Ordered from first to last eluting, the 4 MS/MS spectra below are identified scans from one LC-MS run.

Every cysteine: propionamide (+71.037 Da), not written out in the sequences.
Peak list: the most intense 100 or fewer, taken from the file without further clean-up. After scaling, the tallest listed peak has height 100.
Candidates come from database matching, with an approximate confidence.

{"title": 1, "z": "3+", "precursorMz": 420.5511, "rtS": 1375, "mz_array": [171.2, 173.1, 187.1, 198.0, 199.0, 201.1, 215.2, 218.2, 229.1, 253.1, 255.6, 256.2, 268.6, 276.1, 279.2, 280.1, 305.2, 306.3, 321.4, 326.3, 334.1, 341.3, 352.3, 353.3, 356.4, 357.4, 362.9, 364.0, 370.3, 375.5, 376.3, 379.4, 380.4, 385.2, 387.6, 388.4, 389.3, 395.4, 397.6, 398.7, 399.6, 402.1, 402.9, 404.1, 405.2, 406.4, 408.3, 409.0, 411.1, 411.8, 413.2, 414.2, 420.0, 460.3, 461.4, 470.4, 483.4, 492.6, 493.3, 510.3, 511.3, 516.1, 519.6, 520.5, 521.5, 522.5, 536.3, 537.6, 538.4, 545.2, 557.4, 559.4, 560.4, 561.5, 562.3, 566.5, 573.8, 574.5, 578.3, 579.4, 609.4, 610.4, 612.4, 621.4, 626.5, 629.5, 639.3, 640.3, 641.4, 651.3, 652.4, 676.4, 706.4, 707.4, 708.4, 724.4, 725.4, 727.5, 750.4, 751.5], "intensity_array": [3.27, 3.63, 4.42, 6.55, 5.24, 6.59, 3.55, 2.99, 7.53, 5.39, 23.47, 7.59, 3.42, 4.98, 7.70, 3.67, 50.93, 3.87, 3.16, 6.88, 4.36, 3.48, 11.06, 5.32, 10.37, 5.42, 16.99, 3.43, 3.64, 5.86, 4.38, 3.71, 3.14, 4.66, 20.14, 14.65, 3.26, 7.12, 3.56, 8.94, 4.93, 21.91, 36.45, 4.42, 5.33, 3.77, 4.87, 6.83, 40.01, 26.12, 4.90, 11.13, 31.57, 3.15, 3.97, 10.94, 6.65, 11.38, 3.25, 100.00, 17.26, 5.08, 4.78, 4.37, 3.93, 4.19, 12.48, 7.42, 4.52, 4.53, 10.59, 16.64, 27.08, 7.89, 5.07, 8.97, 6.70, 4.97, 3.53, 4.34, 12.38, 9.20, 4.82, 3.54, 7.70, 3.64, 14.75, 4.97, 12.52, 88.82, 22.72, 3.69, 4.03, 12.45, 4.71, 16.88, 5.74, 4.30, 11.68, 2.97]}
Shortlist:
1. KFFDLVSEM[Oxidation]K	high
Modifications: oxidation on M9
Error: +3.7 ppm
Share of listed intensity explained: 31%
Fragment matches:
510.3,y4
609.4,y5
305.2,y5 2+
566.5,y9 2+
651.3,b5
750.4,b6
557.4,b9 2+ or y9-H2O 2+
511.3,y4 isotope
652.4,b5 isotope
751.5,b6 isotope

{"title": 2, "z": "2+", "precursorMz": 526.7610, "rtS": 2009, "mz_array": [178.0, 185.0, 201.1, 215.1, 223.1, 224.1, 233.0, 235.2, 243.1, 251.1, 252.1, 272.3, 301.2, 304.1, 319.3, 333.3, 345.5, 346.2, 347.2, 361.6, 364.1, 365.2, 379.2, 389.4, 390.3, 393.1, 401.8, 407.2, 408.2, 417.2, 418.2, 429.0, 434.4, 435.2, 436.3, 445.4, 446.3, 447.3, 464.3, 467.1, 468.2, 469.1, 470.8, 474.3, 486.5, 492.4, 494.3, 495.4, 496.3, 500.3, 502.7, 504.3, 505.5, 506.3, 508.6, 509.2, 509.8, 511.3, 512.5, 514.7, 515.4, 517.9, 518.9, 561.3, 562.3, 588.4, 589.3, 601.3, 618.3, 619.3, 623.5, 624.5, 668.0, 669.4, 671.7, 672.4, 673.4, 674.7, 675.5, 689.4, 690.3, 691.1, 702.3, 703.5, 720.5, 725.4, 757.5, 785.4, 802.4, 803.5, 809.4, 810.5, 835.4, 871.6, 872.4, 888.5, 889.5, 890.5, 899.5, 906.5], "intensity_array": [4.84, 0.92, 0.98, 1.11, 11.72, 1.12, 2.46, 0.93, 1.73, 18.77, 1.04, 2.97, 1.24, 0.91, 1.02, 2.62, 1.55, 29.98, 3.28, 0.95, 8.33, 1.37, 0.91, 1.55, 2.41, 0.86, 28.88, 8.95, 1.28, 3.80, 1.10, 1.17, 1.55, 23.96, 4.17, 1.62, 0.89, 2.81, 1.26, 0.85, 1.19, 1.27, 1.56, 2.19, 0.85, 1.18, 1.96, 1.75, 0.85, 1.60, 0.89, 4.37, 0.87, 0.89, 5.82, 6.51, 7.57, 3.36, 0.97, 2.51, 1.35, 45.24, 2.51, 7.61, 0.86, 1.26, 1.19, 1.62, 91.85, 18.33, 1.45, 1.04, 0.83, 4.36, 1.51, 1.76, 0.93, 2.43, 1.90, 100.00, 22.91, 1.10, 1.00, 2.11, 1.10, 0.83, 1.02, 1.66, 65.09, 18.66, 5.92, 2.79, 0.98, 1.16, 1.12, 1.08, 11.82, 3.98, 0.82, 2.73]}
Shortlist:
1. YSIAGNNWK	very high
Modifications: none
Error: -1.2 ppm
Share of listed intensity explained: 81%
Fragment matches:
333.3,y2
447.3,y3
561.3,y4
618.3,y5
689.4,y6
802.4,y7
401.8,y7 2+
889.5,y8
251.1,b2
364.1,b3
435.2,b4
906.5,b8
233.0,b2-H2O
346.2,b3-H2O
417.2,b4-H2O
474.3,b5-H2O
703.5,b7-NH3
223.1,a2
407.2,a4
517.9,parent-H2O 2+
365.2,b3 isotope
418.2,b4-H2O isotope
436.3,b4 isotope
562.3,y4 isotope
619.3,y5 isotope
690.3,y6 isotope
803.5,y7 isotope
890.5,y8 isotope

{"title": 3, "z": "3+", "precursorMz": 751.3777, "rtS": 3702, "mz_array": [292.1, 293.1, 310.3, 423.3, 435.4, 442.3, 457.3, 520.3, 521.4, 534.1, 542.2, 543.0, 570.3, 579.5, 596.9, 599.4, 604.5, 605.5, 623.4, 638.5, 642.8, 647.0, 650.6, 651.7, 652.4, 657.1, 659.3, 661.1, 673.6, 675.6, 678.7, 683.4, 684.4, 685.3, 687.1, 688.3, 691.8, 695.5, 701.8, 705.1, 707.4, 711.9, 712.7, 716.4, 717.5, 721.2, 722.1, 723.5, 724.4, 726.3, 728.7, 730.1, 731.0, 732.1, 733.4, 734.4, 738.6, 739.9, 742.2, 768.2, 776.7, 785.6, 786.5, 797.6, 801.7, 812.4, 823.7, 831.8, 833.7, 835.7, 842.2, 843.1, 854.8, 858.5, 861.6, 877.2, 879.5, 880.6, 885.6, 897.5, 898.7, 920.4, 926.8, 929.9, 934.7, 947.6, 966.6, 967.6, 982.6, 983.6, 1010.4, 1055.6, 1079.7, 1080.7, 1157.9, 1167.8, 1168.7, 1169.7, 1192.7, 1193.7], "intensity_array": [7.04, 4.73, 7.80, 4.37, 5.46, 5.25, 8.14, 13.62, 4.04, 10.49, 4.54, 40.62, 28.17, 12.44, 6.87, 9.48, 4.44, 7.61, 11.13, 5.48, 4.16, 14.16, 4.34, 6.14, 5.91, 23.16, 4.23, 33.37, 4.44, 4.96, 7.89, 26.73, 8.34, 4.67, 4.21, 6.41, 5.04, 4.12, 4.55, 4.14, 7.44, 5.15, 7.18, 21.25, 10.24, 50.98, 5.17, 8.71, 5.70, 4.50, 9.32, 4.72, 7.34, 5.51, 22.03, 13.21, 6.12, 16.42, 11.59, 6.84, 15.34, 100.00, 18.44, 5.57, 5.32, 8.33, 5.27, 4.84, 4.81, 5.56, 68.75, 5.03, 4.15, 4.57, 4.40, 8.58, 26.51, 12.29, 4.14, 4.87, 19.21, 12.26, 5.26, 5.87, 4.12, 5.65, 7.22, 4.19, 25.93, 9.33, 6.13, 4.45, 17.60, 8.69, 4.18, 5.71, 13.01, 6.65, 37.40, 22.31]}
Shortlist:
1. [Gln->pyro-Glu]-QSEELLEQDIHPTVIAAGYR	very high
Modifications: cyclisation to pyroglutamate on the N-terminus
Error: -0.4 ppm
Share of listed intensity explained: 40%
Fragment matches:
947.6,y9
543.0,y10 2+
657.1,y12 2+
721.2,y13 2+
785.6,y14 2+
842.2,y15 2+
898.7,y16 2+
457.3,b4
570.3,b5
683.4,b6
812.4,b7
1055.6,b9
1168.7,b10
520.3,y5-NH3
534.1,y10-H2O 2+
776.7,y14-H2O 2+
599.4,y11 2+ or y16 3+
521.4,y5-NH3 isotope
684.4,b6 isotope
1169.7,b10 isotope

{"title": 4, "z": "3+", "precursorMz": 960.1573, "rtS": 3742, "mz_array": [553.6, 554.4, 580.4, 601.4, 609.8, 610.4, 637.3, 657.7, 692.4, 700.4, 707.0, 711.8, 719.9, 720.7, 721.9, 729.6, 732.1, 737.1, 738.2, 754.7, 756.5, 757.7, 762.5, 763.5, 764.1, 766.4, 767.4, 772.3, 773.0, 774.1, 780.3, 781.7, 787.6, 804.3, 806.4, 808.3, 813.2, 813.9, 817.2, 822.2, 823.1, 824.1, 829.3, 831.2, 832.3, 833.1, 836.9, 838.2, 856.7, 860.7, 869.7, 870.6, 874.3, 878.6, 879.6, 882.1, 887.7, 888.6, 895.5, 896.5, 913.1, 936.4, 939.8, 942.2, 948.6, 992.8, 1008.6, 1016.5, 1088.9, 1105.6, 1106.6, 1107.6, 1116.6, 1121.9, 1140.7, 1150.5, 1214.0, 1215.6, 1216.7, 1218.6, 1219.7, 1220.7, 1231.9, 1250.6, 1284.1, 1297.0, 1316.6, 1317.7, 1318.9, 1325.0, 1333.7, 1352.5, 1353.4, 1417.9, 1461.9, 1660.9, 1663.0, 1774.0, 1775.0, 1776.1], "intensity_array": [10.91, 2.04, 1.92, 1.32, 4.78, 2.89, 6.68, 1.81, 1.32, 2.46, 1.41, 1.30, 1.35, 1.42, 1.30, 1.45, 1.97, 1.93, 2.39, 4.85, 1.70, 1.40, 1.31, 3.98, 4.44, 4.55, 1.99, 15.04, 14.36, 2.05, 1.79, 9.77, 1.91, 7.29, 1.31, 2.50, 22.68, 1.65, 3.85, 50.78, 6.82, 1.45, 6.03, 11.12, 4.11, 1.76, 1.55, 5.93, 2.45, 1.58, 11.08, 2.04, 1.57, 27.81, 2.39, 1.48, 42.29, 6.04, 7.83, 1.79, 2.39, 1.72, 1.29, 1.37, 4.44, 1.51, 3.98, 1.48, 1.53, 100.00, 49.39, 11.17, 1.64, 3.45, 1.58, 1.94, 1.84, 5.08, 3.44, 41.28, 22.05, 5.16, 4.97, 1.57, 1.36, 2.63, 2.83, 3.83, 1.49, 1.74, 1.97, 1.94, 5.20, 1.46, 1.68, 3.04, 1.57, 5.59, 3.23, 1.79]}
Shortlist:
1. VLVDSDEEKTVTTGSVLPLEEGYELR	very high
Modifications: none
Error: +0.2 ppm
Share of listed intensity explained: 67%
Fragment matches:
637.3,y5
766.4,y6
895.5,y7
1008.6,y8
1105.6,y9
553.6,y9 2+
1218.6,y10
609.8,y10 2+
1317.7,y11
1215.6,b11
1316.6,b12
738.2,b14 2+
1660.9,b16
831.2,b16 2+
1774.0,b17
887.7,b17 2+
1121.9,b21 2+
1231.9,b23 2+
700.4,b13-H2O 2+
772.3,b15-H2O 2+
822.2,b16-H2O 2+
878.6,b17-H2O 2+
781.7,b15 2+ or y14 2+
767.4,y6 isotope
896.5,y7 isotope
1106.6,y9 isotope
1216.7,b11 isotope
1219.7,y10 isotope
1318.9,y11 isotope
1775.0,b17 isotope

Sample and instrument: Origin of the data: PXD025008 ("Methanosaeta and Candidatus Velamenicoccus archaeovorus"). Experimental condition: run type: fraction series; organism: Methanosaeta and Candidatus Velamenicoccus archaeovorus (enrichment culture); material: cells; medium: methanogenic medium with limonene as carbon source; fraction: gel slice 02. Peptides were generated by digestion with trypsin. The mass spectrometer used was LTQ Orbitrap Velos, with CID as the fragmentation method. Fragments were measured at unit resolution, so match them within 0.5 m/z.